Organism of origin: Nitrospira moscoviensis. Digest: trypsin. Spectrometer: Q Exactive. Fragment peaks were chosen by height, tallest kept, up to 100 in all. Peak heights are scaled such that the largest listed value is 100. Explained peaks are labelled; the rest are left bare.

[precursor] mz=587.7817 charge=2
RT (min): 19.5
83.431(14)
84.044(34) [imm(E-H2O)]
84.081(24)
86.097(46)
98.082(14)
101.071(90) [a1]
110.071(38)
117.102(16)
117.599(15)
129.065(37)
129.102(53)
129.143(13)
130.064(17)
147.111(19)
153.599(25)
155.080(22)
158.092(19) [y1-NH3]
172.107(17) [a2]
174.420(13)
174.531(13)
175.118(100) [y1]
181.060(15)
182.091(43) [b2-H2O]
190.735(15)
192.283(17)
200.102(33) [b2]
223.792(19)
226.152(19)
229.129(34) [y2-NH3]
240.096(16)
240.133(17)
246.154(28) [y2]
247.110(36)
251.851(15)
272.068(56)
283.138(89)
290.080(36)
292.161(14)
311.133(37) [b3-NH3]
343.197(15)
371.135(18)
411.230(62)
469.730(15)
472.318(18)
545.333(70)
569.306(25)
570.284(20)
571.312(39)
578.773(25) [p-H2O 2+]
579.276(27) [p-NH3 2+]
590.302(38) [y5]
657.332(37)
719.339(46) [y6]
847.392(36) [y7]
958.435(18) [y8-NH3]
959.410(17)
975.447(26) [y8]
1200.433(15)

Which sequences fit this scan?
1. QAQQESAWAR, firm

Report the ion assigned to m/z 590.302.
The peak at m/z 590.302 comes from y5, that is, the last 5 residues (SAWAR), charge 1+.

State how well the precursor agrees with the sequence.
m/z (calc) = 587.7836; error = -3.3 ppm.